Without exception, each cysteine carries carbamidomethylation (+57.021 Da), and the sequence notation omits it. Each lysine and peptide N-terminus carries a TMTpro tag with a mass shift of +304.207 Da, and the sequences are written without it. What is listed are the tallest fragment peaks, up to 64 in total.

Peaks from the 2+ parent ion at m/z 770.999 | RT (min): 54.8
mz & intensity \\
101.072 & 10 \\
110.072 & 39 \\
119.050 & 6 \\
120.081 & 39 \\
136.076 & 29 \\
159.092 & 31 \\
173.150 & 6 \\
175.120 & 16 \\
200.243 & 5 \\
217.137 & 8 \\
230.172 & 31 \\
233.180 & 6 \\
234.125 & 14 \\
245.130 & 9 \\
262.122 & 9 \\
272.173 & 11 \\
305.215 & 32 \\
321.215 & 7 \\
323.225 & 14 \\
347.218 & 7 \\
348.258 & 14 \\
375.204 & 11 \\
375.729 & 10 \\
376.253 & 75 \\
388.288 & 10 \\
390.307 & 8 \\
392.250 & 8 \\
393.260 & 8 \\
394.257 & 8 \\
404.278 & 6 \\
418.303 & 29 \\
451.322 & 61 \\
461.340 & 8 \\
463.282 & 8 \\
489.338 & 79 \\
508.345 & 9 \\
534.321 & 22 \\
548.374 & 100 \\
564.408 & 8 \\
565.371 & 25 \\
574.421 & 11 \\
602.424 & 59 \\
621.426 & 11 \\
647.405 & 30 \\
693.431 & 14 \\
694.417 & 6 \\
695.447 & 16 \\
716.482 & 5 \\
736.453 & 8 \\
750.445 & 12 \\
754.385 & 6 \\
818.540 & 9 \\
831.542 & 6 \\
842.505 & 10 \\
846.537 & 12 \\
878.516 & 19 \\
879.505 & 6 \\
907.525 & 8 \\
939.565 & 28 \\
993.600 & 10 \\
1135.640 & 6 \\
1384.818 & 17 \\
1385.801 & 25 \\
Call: AILPFFPK [90%]
Mods: only the fixed ones | Theoretical neutral mass: 1539.9674 Da | Intensity explained: 48% | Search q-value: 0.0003 | Protein match: Angiotensin-converting enzyme (Ace, P09470) | Organism: Mus musculus
Ion assignments: y1 (451.322), y2 (548.374), y3 (695.447), y4 (842.505), y5 (939.565), b1 (376.253), b2 (489.338), b3 (602.424), b5 (846.537), b6 (993.600), a1 (348.258), a2 (461.340), a3 (574.421), int PF (245.130), imm(F) (120.081), intact tag (305.215)
Probable second peptide in the scan: LFQGQLSGLYYDGLK, 3+, precursor 770.78. Ions: y2 (564.408), b2 (565.371), y3 (621.426), b3 (693.431), y4 (736.453), b4 (750.445), b8 (1135.640)

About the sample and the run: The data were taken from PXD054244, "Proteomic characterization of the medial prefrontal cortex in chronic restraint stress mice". Sample organism: Mus musculus. Sample details: material: medial prefrontal cortex. enzyme=trypsin. For these measurements the instrument was Orbitrap Fusion Lumos.